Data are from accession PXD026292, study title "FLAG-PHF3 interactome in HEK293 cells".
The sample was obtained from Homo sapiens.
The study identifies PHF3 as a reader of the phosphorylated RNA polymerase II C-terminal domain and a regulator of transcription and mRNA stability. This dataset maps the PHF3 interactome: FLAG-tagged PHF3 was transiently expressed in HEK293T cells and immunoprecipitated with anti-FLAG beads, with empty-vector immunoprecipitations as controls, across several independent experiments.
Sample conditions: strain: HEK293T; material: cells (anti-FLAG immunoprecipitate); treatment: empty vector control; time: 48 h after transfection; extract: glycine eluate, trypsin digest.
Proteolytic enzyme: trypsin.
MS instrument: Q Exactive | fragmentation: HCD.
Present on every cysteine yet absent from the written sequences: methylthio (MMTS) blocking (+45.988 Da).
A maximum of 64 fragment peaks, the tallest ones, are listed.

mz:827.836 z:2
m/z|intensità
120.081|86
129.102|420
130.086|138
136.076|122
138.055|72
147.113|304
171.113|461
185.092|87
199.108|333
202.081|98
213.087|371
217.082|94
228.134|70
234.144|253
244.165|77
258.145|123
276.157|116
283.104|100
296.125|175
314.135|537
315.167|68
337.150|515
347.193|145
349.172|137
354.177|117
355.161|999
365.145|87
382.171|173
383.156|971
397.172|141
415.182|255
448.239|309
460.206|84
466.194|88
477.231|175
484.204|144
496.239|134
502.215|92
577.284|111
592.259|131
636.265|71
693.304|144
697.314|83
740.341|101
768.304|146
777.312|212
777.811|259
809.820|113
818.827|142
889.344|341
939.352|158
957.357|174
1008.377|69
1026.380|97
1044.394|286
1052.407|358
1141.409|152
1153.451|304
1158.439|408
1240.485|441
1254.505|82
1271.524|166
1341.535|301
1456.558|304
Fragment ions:
- 129.102: y1-18
- 130.086: y1-17
- 136.076: Y immonium
- 147.113: y1
- 171.113: a2
- 185.092: internal PD-28
- 199.108: b2
- 213.087: internal PD
- 217.082: internal DT
- 258.145: y2-18
- 276.157: y2
- 296.125: b3-18
- 314.135: b3
- 347.193: y3
- 397.172: b4-18
- 415.182: b4
- 448.239: y4
- 484.204: b5-18
- 502.215: b5
- 577.284: y5
- 740.341: y6
- 768.304: y13-18^2
- 777.312: y13^2
- 777.811: y13^2+i
- 818.827: p-18^2
- 889.344: y7
- 1052.407: y8
- 1153.451: y9
- 1240.485: y10
- 1341.535: y11
- 1456.558: y12
Peptide: TPDTSTYCYETAEK
Probability correct: 99%
Modified residues: only the fixed ones | Formula: C69H103N15O28S2 | Bonds covered: 13 of 13 | Protein match: Microtubule-associated protein 1B (MAP1B, P46821) | Order not shown by the fragments: none